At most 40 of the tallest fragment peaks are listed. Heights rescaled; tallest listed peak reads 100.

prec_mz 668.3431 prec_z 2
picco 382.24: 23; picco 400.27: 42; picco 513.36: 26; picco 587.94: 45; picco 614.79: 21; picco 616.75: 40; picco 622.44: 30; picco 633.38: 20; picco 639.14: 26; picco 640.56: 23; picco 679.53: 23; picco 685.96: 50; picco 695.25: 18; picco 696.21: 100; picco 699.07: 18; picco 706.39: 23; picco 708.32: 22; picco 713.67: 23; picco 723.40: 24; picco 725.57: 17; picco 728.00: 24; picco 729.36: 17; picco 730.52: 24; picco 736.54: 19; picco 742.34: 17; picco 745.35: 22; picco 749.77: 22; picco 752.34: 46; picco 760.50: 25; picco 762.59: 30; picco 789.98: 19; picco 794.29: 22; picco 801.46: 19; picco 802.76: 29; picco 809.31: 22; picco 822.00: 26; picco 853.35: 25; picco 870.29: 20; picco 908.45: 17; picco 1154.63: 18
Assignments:
- y7, 809.31
- b11, 1154.63
Top candidate: DNALIEEALGKY (confidence 50%)

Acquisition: Sample source (organism): Schizosaccharomyces pombe OY26. Sample conditions: strain: oy26; material: whole cell lysate; extract: in-gel digest with AspN. Digested with Asp-N. Fragment spectra were generated by CID and measured on LTQ Orbitrap Elite. Fragments were measured at unit resolution, so match them within 0.5 m/z.